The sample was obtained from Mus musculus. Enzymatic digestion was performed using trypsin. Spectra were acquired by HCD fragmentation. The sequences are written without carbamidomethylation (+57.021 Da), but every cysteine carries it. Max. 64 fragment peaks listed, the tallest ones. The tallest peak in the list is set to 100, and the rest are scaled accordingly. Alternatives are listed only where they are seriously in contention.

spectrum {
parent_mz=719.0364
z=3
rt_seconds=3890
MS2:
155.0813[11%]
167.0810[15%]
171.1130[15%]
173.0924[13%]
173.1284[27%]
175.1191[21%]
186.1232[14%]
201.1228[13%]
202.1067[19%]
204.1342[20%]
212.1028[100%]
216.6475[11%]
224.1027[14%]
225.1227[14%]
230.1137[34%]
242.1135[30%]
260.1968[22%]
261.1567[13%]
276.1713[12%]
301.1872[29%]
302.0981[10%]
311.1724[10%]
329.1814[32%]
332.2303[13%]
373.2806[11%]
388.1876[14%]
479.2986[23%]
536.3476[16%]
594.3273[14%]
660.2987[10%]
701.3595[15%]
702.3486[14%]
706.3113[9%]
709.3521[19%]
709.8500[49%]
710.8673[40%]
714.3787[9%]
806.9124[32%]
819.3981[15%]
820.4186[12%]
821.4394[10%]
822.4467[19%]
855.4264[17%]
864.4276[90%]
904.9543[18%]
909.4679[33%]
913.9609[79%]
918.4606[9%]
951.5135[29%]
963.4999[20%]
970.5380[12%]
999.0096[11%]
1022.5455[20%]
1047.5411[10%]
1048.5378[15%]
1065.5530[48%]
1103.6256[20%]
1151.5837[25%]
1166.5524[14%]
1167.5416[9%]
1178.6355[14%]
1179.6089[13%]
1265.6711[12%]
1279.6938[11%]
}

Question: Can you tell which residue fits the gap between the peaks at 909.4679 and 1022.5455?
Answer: Difference 113.0776, in line with leucine or isoleucine (L/I) (residue mass 113.0841).

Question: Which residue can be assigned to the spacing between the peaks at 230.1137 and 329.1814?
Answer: Gap of 99.0677 observed, consistent with residue mass 99.0684 for valine (V).

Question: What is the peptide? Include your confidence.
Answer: GTAVVN(+0.98)GEFKELSLDDFKGK
Match confidence: 98%
Alternative assignments: nothing close

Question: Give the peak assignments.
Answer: y2 at 204.1342 | y3 at 332.2303 | y4 at 479.2986 | y5 at 594.3273 | y6 at 709.3521 | y7 at 822.4467 | y8 at 909.4679 | y9 at 1022.5455 | y10 at 1151.5837 | y11 at 1279.6938 | y14++ at 806.9124 | y15++ at 864.4276 | y16++ at 913.9609 | y17++ at 963.4999 | y18++ at 999.0096 | b3 at 230.1137 | b4 at 329.1814 | y2-H2O at 186.1232 | y15-H2O++ at 855.4264 | y16-H2O++ at 904.9543 | b3-H2O at 212.1028 | b4-H2O at 311.1724 | a4 at 301.1872 | int. TA-H2O at 155.0813 | int. AV at 171.1130 | int. TA at 173.0924 | int. LS-CO at 173.1284 | int. LS at 201.1228 | int. FK at 276.1713 | int. N(+0.98)GE at 302.0981

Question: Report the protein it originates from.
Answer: Thioredoxin-dependent peroxide reductase, mitochondrial (Prdx3, P20108), residues 75 to 94; number of other genes with the same peptide: 1.

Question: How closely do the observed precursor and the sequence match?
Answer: The m/z calculates to 719.0354, so the error is +1.3 ppm.